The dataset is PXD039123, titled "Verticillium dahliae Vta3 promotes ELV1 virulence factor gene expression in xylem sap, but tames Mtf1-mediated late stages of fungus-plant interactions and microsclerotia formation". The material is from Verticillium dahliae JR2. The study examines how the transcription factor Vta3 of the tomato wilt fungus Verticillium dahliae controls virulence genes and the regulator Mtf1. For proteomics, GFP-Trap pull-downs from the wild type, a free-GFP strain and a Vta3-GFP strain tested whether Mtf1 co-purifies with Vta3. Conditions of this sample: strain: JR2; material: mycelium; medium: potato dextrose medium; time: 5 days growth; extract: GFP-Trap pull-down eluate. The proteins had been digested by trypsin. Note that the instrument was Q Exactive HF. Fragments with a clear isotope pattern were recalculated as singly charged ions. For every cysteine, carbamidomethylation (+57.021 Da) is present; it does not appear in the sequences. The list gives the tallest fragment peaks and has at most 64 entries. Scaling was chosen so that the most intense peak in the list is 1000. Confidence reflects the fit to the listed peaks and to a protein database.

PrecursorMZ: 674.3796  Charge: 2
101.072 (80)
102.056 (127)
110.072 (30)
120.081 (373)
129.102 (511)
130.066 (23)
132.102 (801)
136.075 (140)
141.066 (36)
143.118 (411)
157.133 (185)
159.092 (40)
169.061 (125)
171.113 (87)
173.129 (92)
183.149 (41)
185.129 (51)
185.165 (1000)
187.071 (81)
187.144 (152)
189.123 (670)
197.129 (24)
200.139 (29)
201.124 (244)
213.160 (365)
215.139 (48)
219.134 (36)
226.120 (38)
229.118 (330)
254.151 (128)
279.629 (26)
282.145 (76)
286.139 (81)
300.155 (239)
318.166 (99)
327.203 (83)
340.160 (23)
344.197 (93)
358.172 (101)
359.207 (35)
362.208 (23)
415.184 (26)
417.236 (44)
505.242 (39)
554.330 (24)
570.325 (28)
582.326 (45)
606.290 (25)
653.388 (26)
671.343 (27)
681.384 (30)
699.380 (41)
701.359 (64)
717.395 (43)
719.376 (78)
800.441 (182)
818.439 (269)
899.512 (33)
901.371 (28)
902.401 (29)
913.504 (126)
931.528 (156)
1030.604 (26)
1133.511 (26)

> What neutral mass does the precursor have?
1346.745 Da, from (m/z − 1.00728) × 2.

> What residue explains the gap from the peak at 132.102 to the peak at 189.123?
Between the peaks lies a gap of 57.021, matching glycine (G), for which the residue mass is 57.021.

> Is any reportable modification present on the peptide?
No reportable modification.

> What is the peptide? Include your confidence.
VINDKFTIVEGL
Probability: 0.99

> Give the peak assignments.
102.056 -> immonium E, 120.081 -> immonium F, 132.102 -> y1, 169.061 -> internal-EG-H2O, 171.113 -> y2-H2O, 185.165 -> a2, 187.071 -> internal-EG, 187.144 -> internal-TI-CO, 189.123 -> y2, 197.129 -> internal-TI-H2O, 201.124 -> internal-VE-CO, 213.160 -> b2, 215.139 -> internal-TI, 229.118 -> internal-VE, 286.139 -> internal-VEG, 300.155 -> y3-H2O, 318.166 -> y3, 327.203 -> b3, 344.197 -> internal-FTI-H2O, 358.172 -> internal-NDK, 362.208 -> internal-FTI, 417.236 -> y4, 505.242 -> internal-NDKF, 570.325 -> b5, 699.380 -> b6-H2O, 717.395 -> b6, 800.441 -> b7-H2O, 818.439 -> b7, 931.528 -> b8, 1030.604 -> b9

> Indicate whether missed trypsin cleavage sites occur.
Number missed: 1, directly after K5.